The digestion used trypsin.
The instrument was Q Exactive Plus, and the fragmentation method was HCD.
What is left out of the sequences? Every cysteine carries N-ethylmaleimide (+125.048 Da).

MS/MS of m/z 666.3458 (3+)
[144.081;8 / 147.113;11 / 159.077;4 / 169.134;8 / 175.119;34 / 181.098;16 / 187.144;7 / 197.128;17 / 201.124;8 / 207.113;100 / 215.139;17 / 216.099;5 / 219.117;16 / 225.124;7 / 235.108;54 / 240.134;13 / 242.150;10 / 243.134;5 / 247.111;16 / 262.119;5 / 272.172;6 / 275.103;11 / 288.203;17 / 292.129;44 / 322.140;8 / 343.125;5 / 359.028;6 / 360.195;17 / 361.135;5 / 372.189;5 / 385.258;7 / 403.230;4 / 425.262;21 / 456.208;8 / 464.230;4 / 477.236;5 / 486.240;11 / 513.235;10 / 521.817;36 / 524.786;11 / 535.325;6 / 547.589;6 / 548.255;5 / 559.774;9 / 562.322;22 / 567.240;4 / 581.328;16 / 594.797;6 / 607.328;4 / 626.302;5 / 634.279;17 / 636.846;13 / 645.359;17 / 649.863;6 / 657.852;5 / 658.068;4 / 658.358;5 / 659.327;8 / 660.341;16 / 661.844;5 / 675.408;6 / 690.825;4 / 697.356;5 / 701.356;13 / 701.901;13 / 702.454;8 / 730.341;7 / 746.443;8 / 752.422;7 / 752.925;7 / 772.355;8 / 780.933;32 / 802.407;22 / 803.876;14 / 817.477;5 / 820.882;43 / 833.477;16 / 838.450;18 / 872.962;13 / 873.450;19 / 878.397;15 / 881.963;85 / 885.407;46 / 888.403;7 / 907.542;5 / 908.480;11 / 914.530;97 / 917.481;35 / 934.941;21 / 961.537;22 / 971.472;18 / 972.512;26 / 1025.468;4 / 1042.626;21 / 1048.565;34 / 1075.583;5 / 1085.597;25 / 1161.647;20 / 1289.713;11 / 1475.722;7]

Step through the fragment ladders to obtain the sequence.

The precursor's neutral mass is 1996.016 Da, given m/z 666.3458 and charge 3+.

y series, read from the C-terminus, starting from water plus a proton (19.018):
y1 175.119: +156.101 = R
y2 288.203: +113.084 = L/I
y3 425.262: +137.059 = H
y4 562.322: +137.060 = H
y5 675.408: +113.086 = L/I
y6 746.443: +71.035 = A
y7 833.477: +87.034 = S
y8 961.537: +128.060 = Q
y9 1048.565: +87.028 = S
y10 1161.647: +113.082 = L/I
y11 1289.713: +128.066 = Q
Step from the final y ion to the whole peptide (MH+): 707.31 = a stretch of undetermined residues

b ions: N-terminus first, starting mass one proton (1.007):
b2 235.108: +234.101 = a gap (could be A + Y, or F + S, or H + P, in either order)
b3 322.140: +87.032 = S

From b 322.140, y 1289.713 and the neutral mass: 386.18 = a stretch of undetermined residues

The steps fix <234.101>S<386.18>QLSQSALHHLR, where a mass stands for residues that they leave open. Mass does not tell L from I, so L stands for either.

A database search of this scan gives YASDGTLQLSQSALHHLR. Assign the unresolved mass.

234.101 Da is YA, whose residues add up to 234.100.
386.18 Da is DGTL, whose residues add up to 386.180.
Its calculated mass is 1996.013 Da, and the precursor gives 1996.016.

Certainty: 99%
Peak annotations: 207.113 a2; 881.963 y16^2; 235.108 b2; 917.481 y17^2; 175.119 y1; 1048.565 y9; 780.933 y14^2; 562.322 y4; 961.537 y8; 425.262 y3; 1161.647 y10; 873.450 y16-NH3^2; 838.450 y15^2; 288.203 y2; 645.359 y11^2; 197.128 int. TL-H2O; 215.139 int. TL; 660.341 precursor-H2O^3; 833.477 y7; 581.328 y10^2; 872.962 y16-H2O^2; 636.846 y11-NH3^2; 701.901 y12^2; 1289.713 y11; 524.786 y9^2; 908.480 y17-H2O^2; 242.150 int. LQ; 201.124 int. LS; 746.443 y6; 322.140 b3; 187.144 int. TL-CO; 752.925 y13^2+i; 752.422 y13^2; 675.408 y5; 216.099 int. SQ; 361.135 int. SDGT; 159.077 int. AS